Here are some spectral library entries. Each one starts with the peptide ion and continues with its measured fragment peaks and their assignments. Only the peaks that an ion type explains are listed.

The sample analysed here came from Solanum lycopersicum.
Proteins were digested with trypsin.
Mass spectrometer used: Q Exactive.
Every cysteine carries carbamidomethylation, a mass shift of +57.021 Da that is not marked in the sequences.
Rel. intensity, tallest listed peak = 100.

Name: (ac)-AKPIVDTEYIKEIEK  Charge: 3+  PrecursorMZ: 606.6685
(129.102,100) y1-18
(130.087,5) y1-17
(136.076,12) Y immonium
(147.113,8) y1
(224.140,2) b2-18
(242.151,2) b2
(258.146,4) y2-18
(276.157,4) y2
(310.211,4) internal PIV
(371.232,2) y3-18
(389.239,3) y3
(425.240,7) internal PIVD
(452.292,2) b4
(500.277,3) y4-18
(509.191,2) internal DTEY
(518.283,5) y4
(526.286,3) y8^2+
(551.358,2) b5
(576.813,2) y9^2+
(634.330,2) y10^2+
(646.377,10) y5
(666.386,2) b6
(683.859,6) y11^2+
(759.465,6) y6
(788.926,8) y13^2+
(922.521,6) y7
(1051.567,3) y8
(1152.602,4) y9
(1249.634,2) y10-18
(1267.648,7) y10
(1366.709,9) y11
Confidence in the match: 99%

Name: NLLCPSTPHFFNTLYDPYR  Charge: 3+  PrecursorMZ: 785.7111
(110.071,6) H immonium
(120.081,19) F immonium
(133.043,11) C(cam) immonium
(136.076,17) Y immonium
(175.119,14) y1
(200.139,100) a2
(207.125,3) internal PH-28
(211.108,3) b2-17
(215.138,5) internal TL
(228.134,54) b2
(235.120,23) internal PH
(268.130,4) internal PST-18
(274.122,12) internal LC
(286.141,3) internal PST
(323.208,6) b3-18
(324.190,4) b3-17
(341.218,36) b3
(435.235,98) y3
(550.262,3) y4
(713.327,5) y5
(736.844,8) y11^2+
(737.352,12) y11^2+ M+1
(826.419,3) y6
(827.398,4) y13-17^2+
(910.439,5) y7-17
(919.438,4) y15-17^2+
(927.453,4) y7
(927.952,20) y15^2+
(928.449,30) y15^2+ M+1
(999.443,11) y16-17^2+
(1007.962,9) y16^2+
(1041.499,11) y8
(1188.572,22) y9
(1335.640,21) y10
(1472.711,4) y11
(1569.742,29) y12
Confidence in the match: 99%

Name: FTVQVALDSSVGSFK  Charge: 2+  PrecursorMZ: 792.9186
(120.081,66) F immonium
(129.102,14) y1-18
(221.128,14) a2
(231.113,40) b2-18
(249.124,15) b2
(330.180,28) b3-18
(438.236,31) y4
(476.251,13) b4
(711.367,45) y7
(826.393,40) y8
(939.478,34) y9
(1010.513,100) y10
(1109.587,59) y11
(1237.636,10) y12
Confidence in the match: 99%

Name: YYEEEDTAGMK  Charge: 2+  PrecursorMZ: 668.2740
(129.102,4) y1-18
(130.086,1) y1-17
(136.076,100) Y immonium
(147.113,4) y1
(265.119,4) internal YE-28
(278.153,3) y2
(293.113,5) internal YE
(299.139,54) a2
(327.133,7) b2
(335.175,9) y3
(406.212,8) y4
(456.173,3) b3
(507.260,10) y5
(585.219,1) b4
(622.290,5) y6
(714.255,1) b5
(733.314,3) y7-18
(751.330,8) y7
(862.359,3) y8-18
(863.349,1) y8-17
(880.370,16) y8
(991.400,8) y9-18
(1009.415,28) y9
(1172.476,8) y10
Confidence in the match: 99%